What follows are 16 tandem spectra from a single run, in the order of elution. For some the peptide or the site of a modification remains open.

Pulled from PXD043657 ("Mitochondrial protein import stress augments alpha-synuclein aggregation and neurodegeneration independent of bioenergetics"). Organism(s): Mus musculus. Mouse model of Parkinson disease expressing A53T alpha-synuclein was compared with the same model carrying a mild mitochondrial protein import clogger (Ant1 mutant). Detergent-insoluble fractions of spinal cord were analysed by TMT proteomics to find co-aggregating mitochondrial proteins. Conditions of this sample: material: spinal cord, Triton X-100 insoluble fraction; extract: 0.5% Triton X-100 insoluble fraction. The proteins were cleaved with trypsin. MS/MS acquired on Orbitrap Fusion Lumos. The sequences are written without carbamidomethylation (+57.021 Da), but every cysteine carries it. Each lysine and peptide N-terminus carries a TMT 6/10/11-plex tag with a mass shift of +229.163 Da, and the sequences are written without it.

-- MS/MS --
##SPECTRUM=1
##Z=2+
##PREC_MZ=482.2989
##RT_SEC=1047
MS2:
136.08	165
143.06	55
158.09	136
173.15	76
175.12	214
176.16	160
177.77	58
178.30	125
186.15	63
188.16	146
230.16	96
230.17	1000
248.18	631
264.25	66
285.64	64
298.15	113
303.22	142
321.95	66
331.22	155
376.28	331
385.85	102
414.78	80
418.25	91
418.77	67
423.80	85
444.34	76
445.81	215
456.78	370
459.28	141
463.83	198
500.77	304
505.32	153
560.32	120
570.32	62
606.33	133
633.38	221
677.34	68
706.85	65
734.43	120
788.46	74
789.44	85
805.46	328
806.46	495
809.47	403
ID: no confident match

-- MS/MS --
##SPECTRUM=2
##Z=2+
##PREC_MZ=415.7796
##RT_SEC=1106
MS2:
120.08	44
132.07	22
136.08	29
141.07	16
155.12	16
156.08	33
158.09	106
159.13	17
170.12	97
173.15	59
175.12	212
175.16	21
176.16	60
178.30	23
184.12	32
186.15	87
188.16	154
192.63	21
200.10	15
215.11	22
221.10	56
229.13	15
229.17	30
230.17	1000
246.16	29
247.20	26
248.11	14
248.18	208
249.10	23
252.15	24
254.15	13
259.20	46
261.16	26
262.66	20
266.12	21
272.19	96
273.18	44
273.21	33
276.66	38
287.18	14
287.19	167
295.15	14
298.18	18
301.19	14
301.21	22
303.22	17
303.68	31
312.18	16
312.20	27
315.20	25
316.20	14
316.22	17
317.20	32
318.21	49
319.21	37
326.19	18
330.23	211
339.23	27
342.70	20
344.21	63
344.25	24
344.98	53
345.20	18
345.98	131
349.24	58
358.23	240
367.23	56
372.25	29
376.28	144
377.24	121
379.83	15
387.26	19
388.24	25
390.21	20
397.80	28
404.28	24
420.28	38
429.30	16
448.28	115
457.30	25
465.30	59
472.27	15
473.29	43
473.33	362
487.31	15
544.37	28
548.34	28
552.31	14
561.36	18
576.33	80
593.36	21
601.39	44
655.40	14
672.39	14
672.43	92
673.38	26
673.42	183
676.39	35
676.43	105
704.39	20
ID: none found

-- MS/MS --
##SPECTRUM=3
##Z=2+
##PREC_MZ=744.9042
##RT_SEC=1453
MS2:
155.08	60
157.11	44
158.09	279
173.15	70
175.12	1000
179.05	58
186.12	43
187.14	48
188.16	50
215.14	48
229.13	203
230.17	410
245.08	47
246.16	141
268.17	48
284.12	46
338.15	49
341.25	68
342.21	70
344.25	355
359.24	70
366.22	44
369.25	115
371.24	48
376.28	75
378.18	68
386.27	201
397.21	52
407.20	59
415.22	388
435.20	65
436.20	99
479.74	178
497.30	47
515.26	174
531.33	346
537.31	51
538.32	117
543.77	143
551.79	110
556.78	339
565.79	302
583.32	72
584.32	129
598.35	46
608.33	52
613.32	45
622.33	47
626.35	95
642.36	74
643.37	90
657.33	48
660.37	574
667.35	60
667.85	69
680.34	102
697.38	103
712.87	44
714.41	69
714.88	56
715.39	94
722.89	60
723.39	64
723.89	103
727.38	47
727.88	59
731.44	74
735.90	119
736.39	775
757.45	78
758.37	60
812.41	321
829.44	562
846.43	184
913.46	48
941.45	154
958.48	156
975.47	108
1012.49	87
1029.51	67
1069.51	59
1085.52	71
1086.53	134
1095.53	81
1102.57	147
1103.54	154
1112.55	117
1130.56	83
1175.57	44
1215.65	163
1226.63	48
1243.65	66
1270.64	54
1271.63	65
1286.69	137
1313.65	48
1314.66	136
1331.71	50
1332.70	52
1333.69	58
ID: not identified

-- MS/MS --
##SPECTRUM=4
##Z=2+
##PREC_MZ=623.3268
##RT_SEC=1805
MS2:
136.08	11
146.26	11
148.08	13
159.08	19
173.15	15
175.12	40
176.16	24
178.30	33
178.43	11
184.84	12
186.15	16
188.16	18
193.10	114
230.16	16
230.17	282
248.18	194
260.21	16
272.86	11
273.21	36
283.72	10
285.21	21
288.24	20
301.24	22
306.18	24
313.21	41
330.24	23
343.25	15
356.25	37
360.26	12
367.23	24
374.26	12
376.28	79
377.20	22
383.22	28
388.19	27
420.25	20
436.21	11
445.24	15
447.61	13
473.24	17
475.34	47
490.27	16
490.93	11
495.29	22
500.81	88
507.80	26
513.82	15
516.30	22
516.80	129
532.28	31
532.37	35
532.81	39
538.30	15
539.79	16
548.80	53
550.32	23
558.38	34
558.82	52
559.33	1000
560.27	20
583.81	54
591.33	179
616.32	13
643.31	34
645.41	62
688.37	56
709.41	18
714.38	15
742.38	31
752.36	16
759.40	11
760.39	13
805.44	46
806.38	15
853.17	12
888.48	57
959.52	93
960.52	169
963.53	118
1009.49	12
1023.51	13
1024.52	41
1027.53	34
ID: no reliable match

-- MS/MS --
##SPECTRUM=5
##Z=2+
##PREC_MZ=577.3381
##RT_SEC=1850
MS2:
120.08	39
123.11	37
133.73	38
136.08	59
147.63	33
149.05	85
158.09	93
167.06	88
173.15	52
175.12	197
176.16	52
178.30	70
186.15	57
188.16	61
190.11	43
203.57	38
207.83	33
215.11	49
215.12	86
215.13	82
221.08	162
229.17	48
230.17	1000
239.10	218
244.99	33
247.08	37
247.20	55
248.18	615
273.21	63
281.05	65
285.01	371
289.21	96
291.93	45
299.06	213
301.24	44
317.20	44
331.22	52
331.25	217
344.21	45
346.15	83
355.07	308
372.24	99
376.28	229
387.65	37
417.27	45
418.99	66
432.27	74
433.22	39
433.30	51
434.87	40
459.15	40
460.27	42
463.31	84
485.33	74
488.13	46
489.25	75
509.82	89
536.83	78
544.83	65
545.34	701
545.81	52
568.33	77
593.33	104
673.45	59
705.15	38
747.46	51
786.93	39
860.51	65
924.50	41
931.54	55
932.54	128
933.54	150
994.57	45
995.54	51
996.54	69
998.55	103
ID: no confident match

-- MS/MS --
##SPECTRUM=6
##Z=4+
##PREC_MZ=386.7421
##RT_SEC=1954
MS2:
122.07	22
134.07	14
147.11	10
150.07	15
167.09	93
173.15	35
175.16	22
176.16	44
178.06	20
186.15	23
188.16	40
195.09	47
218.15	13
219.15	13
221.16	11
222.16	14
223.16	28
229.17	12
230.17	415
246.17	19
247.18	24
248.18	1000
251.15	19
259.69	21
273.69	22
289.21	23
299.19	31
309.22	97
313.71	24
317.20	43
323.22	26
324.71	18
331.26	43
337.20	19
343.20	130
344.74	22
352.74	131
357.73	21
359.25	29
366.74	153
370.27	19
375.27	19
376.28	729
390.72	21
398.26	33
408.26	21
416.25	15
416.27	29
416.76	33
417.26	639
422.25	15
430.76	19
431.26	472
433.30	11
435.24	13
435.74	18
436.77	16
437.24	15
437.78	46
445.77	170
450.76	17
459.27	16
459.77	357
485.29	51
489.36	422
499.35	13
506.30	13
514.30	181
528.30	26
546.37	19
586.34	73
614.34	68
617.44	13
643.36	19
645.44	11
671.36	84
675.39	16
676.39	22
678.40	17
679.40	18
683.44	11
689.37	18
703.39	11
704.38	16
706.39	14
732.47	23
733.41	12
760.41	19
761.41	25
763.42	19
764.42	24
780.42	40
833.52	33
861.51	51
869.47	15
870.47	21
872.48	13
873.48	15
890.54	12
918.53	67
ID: none found

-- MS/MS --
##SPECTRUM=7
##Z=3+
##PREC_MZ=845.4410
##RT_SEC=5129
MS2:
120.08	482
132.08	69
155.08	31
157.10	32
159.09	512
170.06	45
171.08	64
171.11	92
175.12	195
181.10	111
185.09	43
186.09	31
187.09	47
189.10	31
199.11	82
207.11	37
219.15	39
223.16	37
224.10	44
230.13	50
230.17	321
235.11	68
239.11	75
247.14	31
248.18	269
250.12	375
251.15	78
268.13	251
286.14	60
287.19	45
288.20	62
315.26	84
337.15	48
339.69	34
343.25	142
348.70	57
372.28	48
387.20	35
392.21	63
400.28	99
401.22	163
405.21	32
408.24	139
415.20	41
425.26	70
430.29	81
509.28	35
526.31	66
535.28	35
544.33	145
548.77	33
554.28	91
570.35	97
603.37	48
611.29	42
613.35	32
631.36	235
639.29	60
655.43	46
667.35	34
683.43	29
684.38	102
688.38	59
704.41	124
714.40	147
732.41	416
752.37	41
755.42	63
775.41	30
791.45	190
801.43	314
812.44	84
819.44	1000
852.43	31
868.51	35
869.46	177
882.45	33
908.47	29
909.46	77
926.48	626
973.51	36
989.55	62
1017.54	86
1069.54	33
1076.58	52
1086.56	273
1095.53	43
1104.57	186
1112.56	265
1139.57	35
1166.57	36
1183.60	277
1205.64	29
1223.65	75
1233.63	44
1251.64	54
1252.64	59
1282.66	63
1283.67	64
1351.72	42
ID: no confident match

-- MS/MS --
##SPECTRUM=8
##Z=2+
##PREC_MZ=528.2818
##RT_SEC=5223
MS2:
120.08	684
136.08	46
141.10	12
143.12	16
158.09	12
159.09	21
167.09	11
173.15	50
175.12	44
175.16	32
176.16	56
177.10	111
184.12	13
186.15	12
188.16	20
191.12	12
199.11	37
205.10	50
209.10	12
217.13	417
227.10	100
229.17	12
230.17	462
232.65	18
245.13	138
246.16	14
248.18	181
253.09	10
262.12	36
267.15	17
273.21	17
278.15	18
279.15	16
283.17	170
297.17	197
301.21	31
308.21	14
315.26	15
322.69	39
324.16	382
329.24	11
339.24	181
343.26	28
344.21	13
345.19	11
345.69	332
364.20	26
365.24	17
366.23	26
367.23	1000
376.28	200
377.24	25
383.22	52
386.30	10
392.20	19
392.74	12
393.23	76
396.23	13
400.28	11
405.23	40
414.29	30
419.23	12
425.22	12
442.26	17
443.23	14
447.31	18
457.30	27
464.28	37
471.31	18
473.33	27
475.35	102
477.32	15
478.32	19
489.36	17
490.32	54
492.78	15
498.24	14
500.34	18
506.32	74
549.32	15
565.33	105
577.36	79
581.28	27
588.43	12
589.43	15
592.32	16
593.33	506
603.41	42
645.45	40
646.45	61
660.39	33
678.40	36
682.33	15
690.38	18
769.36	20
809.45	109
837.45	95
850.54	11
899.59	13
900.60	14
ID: no confident match

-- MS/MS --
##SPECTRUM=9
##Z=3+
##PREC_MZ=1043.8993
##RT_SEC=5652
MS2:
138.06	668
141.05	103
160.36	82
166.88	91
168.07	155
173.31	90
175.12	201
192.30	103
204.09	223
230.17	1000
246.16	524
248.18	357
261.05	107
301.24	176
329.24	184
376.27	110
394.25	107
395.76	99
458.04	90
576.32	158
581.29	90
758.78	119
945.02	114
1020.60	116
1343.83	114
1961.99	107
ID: unidentified

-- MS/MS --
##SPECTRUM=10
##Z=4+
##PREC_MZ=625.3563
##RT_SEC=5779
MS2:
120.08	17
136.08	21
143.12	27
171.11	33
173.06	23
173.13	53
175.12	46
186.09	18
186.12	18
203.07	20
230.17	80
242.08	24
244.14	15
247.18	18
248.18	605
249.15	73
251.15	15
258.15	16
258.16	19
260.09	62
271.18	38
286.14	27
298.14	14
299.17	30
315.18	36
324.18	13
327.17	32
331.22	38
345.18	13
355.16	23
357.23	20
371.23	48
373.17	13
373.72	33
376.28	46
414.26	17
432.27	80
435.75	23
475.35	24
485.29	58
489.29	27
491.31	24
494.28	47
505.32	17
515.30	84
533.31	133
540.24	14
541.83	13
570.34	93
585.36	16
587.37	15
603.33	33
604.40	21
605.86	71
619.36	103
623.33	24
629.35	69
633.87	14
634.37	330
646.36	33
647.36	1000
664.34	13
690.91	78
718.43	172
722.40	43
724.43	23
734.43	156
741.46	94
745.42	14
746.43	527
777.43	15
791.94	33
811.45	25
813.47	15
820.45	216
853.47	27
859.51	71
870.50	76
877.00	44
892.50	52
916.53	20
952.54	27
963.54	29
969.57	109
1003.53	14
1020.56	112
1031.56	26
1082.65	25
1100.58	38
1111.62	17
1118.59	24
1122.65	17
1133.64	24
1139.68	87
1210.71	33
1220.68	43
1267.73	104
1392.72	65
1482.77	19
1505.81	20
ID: YELSAVQLEKASSEEK - 85%
Modifications: only the fixed ones
Elemental formula: C102[13C]12H187N22[15N]3O36
Precursor error: +3.1 ppm
Source protein: Isoform 5 of Dystonin (Dst, Q91ZU6-5)
Explained peaks: {"376.28": "y1", "505.32": "y2", "722.40": "b4", "892.50": "b6", "1020.56": "b7", "1133.64": "b8", "1003.53": "b7-NH3", "494.28": "a2", "136.08": "immonium Y", "230.17": "cleaved tag"}

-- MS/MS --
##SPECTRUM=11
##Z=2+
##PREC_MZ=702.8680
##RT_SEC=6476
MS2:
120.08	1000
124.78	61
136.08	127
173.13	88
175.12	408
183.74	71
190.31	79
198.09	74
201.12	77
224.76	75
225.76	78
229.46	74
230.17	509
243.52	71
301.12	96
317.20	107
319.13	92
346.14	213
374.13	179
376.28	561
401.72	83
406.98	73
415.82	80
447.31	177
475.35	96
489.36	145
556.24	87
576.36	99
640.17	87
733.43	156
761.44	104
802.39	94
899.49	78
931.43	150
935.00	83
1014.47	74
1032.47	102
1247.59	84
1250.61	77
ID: not identified

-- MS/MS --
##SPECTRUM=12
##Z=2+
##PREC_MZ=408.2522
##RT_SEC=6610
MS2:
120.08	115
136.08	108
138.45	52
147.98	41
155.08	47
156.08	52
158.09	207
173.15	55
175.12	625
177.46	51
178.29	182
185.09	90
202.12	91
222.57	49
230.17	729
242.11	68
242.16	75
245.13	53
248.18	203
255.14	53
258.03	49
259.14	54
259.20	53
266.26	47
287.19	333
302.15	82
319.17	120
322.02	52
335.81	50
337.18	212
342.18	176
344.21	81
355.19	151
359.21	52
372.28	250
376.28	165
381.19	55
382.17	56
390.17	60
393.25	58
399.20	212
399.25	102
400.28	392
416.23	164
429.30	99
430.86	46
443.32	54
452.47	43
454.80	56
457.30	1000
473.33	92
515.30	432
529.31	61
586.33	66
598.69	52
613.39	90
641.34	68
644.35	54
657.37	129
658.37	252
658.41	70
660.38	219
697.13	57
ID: unidentified

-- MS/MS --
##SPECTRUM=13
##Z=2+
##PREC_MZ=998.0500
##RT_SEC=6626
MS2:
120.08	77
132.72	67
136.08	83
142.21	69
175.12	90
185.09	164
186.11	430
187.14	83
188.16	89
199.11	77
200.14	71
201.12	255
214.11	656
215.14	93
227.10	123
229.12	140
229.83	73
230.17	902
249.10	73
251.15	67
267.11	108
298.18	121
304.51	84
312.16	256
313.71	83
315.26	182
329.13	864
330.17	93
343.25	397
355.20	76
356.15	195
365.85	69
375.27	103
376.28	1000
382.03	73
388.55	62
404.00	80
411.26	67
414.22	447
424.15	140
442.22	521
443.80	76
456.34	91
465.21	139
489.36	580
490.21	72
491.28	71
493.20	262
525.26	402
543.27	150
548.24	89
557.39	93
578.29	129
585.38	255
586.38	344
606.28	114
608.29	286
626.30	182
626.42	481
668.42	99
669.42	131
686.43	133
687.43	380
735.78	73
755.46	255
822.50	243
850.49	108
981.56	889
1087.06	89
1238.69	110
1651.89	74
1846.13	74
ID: none found

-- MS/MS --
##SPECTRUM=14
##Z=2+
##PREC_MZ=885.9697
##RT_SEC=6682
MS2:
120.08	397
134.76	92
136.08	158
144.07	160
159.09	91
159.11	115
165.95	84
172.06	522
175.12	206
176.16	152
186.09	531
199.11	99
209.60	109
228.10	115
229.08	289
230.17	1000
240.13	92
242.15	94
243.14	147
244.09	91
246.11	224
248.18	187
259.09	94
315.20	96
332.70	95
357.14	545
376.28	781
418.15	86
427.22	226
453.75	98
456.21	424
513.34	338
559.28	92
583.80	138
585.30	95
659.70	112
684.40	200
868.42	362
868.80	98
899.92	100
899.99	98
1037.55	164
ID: none found

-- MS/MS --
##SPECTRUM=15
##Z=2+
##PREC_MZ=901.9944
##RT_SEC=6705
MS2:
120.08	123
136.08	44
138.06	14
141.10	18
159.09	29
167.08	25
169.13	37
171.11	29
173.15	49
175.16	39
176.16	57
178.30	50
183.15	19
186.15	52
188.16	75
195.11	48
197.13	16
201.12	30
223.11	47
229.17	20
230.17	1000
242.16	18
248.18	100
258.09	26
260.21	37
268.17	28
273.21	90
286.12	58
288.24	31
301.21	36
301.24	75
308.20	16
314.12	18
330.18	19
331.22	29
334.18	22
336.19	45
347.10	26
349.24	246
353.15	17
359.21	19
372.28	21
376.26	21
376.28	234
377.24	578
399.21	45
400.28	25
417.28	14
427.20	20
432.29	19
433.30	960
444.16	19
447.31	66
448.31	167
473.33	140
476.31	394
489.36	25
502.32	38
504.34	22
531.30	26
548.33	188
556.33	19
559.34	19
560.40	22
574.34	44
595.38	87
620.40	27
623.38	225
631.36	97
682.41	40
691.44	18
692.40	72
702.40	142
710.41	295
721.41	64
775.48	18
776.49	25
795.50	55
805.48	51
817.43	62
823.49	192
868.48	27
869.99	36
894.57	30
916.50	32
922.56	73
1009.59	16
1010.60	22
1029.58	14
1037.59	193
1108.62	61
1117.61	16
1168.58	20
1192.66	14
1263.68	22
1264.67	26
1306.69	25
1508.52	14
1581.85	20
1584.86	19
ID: unidentified

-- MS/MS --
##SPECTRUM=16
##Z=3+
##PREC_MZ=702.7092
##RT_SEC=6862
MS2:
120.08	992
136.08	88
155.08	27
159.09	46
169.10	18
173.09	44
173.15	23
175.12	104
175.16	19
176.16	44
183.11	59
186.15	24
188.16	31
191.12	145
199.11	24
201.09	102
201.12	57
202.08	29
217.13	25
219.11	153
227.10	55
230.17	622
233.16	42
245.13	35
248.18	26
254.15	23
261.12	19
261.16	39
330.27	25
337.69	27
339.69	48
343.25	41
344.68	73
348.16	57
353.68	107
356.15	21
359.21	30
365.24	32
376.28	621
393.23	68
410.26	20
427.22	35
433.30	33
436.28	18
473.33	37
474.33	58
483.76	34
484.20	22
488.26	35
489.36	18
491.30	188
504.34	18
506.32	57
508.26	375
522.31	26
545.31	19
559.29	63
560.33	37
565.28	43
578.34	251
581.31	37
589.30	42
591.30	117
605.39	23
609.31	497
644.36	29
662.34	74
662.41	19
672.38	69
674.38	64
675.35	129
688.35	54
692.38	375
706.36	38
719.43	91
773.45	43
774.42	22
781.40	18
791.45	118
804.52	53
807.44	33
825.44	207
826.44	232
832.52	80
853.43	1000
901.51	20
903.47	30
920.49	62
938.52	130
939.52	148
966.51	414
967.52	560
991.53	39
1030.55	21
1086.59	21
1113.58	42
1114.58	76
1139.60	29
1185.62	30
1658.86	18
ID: unidentified
Several fragments fit a peptide of similar m/z: YDTPFIFAEVNSDK, 3+, precursor 702.04. Ions: y1 376.28, y2 491.30, b2 508.26, y3 578.34, b3 609.31, y4 692.38, b4 706.36, y5 791.45, b5 853.43, y6 920.49, b6 966.51, y7 991.53, b7 1113.58